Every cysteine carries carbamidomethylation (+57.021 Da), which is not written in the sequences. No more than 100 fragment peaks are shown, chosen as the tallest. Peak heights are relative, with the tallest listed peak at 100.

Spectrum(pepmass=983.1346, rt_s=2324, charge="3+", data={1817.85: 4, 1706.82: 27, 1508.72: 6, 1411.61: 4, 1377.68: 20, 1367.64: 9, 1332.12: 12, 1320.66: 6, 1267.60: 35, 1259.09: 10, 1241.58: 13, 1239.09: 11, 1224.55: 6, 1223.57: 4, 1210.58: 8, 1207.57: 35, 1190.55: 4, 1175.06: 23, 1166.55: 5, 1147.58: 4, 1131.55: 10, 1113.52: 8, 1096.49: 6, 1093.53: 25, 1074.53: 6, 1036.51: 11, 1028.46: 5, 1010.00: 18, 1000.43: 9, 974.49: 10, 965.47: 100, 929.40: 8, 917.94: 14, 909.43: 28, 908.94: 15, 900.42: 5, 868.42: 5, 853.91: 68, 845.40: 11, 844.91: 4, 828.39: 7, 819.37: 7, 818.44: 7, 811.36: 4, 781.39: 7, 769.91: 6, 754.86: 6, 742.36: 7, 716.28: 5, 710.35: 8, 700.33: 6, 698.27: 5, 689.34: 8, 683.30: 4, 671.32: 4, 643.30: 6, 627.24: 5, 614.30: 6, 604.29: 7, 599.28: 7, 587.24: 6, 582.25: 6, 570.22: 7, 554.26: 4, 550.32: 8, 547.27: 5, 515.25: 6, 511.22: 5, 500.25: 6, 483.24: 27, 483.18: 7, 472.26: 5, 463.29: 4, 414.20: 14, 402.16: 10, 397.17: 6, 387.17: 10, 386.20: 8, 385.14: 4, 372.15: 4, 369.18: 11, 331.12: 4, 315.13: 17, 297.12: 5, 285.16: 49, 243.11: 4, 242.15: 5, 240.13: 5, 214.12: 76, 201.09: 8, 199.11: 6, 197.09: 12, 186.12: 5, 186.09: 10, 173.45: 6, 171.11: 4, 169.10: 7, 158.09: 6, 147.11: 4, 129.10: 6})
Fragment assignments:
129.10  y1-H2O
147.11  y1
158.09  internal NA-CO
169.10  internal AP
171.11  internal GI
186.09  internal NA
186.12  a2
197.09  b2-NH3
199.11  internal PT
201.09  internal AE
214.12  b2
242.15  internal IQ
243.11  internal NGA
285.16  b3
297.12  internal NAE-H2O
315.13  internal NAE
331.12  internal SNE
372.15  internal NAEG
386.20  a4
387.17  internal PTMG
397.17  b4-NH3
402.16  internal ASNE
414.20  b4
463.29  y4
483.24  y9++
500.25  internal PTMGI
511.22  b6-NH3
547.27  y11++
550.32  y5
582.25  b7-NH3
599.28  b7
604.29  y12++
614.30  internal PTMGIN
689.34  y14++
710.35  y6
754.86  y15++
781.39  y7
844.91  y17-H2O++
845.40  y17-NH3++
853.91  y17++
868.42  y8
908.94  y18-H2O++
909.43  y18-NH3++
917.94  y18++
929.40  b10
965.47  y9
974.49  y19++
1000.43  b11
1010.00  y20++
1036.51  y10
1074.53  y21++
1093.53  y11
1096.49  b12-NH3
1113.52  b12
1131.55  y22++
1166.55  y23-NH3++
1175.06  y23++
1190.55  y12-NH3
1207.57  y12
1210.58  y24++
1223.57  b13-H2O
1224.55  b13-NH3
1239.09  y25++
1241.58  b13
1259.09  y26-NH3++
1267.60  y26++
1320.66  y13
1332.12  y27++
1367.64  y28++
1377.68  y14
1508.72  y15
1706.82  y17
1817.85  y18-NH3
Likeliest peptide: VNAEGGASNEAIQPTMGINGAPSACSSTKK [99%]
Modifications: only the fixed ones; Precursor mass error: +0.3 ppm; Matched intensity: 87%; Order not shown by the fragments: V1-N2, P14-T15, S27-K29

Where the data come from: Species in the dataset: Sulfurospirillum multivorans and Sulfurospirillum cavolei NBRC 109482. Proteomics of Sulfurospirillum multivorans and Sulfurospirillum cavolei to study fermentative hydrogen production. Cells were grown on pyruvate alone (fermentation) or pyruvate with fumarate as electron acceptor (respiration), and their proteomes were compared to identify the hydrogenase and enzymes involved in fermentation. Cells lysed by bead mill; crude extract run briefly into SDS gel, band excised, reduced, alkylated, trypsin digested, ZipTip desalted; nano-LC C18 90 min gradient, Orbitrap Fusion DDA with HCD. Conditions of this sample: material: cells; extract: crude extract, short SDS gel cleanup. The peptides come from proteins digested with trypsin. MS2 spectra: HCD, acquired on Orbitrap Fusion.